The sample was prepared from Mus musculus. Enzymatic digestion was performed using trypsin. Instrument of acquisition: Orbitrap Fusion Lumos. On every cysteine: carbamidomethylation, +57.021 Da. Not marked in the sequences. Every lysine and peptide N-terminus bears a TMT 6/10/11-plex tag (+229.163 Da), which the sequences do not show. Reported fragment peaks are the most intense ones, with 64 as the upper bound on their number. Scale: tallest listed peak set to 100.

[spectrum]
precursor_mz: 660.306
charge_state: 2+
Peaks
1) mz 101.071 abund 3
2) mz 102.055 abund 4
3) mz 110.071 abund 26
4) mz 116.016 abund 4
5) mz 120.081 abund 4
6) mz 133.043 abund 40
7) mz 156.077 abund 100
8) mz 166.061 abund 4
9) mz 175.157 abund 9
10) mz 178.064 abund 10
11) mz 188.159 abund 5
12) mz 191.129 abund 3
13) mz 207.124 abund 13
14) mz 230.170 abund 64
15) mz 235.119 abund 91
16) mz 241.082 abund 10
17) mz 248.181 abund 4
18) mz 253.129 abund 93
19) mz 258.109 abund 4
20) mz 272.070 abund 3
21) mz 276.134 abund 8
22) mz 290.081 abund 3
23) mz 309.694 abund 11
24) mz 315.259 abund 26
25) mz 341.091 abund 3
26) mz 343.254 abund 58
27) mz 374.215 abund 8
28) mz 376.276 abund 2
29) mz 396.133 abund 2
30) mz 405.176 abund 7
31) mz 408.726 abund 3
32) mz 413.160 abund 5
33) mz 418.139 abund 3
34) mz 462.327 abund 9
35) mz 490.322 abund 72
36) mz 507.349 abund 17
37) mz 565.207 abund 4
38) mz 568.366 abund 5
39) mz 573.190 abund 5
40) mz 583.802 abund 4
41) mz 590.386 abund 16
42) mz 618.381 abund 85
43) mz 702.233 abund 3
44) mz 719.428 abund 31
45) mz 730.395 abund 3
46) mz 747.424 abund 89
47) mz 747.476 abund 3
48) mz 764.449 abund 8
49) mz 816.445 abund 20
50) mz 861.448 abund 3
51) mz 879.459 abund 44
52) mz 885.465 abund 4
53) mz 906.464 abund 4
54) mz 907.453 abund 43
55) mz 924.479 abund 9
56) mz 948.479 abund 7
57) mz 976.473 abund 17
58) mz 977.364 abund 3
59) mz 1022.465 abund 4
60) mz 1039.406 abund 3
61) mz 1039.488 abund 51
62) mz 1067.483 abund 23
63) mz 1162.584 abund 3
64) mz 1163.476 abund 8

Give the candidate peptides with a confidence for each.
LFQECCPH (high)

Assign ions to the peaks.
101.07 = immonium Q; 102.06 = immonium E; 110.07 = immonium H; 120.08 = immonium F; 133.04 = immonium C(cam); 156.08 = y(1); 230.17 = cleaved tag; 235.12 = y(2)-H2O; 253.13 = y(2); 258.11 = int QE; 272.07 = int EC-H2O; 276.13 = int FQ; 290.08 = int EC; 315.26 = a(1); 343.25 = b(1); 405.18 = int FQE; 413.16 = y(3); 418.14 = int QEC; 462.33 = a(2); 490.32 = b(2); 565.21 = int FQEC; 573.19 = y(4); 590.39 = a(3); 618.38 = b(3); 702.23 = y(5); 719.43 = a(4); 730.40 = b(4)-NH3; 747.42 = b(4); 879.46 = a(5); 907.45 = b(5); 977.36 = y(7); 1039.49 = a(6); 1067.48 = b(6)

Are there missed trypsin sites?
Zero.

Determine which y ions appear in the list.
y1, y2, y3, y4, y5 and y7.